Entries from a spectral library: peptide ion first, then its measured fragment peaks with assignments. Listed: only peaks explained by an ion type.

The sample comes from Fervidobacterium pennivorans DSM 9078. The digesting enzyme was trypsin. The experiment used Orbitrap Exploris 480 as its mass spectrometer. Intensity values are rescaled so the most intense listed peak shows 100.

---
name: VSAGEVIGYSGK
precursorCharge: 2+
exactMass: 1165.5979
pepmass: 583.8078
productMz: [129.103,130.087,136.076,147.113,159.114,187.109,240.135,258.144,511.250,624.330,834.438,852.448]
height: [100,37,17,55,11,12,22,17,13,16,11,88]
ann: ["y1-H2O","y1-NH3","imm Y","y1","a2","b2","b3-H2O","b3","y5","y6","y8-H2O","y8"]
Probability correct: 0.99

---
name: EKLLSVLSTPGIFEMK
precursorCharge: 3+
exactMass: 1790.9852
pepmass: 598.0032
productMz: [120.081,129.102,130.086,143.118,147.113,155.081,171.113,183.112,187.108,201.123,240.135,242.186,258.143,261.127,268.166,277.118,278.152,371.231,411.215,544.277,553.331,554.259,652.402,667.336,670.414,724.368,821.423,922.465,1009.500]
height: [100,95,30,73,47,13,24,13,8,14,16,7,7,7,9,12,17,8,42,12,7,16,17,10,18,30,86,12,12]
ann: ["imm F","y1-H2O","y1-NH3","internal-GI-CO","y1","internal-PG","internal-GI","internal-LS-H2O","internal-SV","internal-LS","b2-H2O","internal-KL","b2","y2-NH3","internal-PGI","internal-FE","y2","b3","y7^2","internal-PGIFE","b5-H2O","y4","b6-H2O","y5","b6","y6","y7","y8","y9"]
Probability correct: 0.99

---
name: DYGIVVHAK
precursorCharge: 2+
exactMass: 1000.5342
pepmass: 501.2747
productMz: [129.102,130.086,136.076,147.113,201.123,251.102,279.097,336.119,454.279,553.345,723.451]
height: [89,10,60,32,48,100,17,21,12,24,38]
ann: ["y1-H2O","y1-NH3","imm Y","y1","y2-NH3","a2","b2","b3","y4","y5","y7"]
Probability correct: 0.99

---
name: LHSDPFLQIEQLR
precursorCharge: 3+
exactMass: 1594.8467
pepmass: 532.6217
productMz: [120.081,175.119,227.104,251.150,288.202,453.209,545.304,550.258,658.384,697.328,769.421,786.451]
height: [100,25,5,5,9,7,13,6,17,17,10,14]
ann: ["imm F","y1","b4^2","b2","y2","b4","y4","b5","y5","b6","y6-NH3","y6"]
Probability correct: 0.99